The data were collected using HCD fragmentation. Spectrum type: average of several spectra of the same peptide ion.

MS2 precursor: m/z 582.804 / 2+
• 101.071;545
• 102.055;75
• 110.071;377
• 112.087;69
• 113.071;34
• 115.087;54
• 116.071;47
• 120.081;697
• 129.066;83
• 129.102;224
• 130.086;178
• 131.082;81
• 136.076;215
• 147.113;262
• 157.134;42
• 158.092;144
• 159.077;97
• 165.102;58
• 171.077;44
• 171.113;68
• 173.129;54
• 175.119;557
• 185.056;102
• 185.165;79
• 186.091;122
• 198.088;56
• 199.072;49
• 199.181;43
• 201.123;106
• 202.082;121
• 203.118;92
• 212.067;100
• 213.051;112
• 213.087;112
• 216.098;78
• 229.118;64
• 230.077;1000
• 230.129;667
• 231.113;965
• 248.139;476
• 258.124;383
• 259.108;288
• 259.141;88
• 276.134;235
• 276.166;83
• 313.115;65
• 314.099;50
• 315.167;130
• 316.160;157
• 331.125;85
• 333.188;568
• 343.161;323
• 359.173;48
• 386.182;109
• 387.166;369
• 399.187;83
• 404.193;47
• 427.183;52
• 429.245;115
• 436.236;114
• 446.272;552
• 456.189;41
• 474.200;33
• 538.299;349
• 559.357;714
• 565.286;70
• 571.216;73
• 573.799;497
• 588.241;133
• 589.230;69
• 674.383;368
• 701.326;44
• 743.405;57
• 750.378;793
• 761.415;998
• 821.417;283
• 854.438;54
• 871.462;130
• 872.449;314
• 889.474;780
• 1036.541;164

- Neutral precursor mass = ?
  (m/z − 1.00728) × 2 = 1163.593 Da.

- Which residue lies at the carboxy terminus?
  It is arginine (R).

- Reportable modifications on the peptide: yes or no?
  Nope.

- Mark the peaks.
  175.12 y1
276.17 y2
333.19 y3
446.27 y4
559.36 y5
674.38 y6
761.42 y7
1036.54 y9
276.13 b2
404.19 b3
158.09 y1-NH3
259.14 y2-NH3
316.16 y3-NH3
429.25 y4-NH3
743.41 y7-H2O
436.24 y8-H2O++
258.12 b2-H2O
259.11 b2-NH3
386.18 b3-H2O
387.17 b3-NH3
474.20 b4-NH3
588.24 b5-H2O
589.23 b5-NH3
701.33 b6-H2O
101.07 a1
248.14 a2
573.80 precursor-H2O++
131.08 GT-CO internal
159.08 GT internal
171.11 LG internal
198.09 QS-H2O internal
201.12 DI-CO internal
216.10 QS internal
229.12 DI internal
313.12 QSD-H2O internal
331.13 QSD internal
112.09 imm R-NH3
120.08 imm F

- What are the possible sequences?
  QFQSDILGTR - confident

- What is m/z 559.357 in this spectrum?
  The signal at m/z 559.357 is annotated y5: the last 5 residues (ILGTR), charge 1+.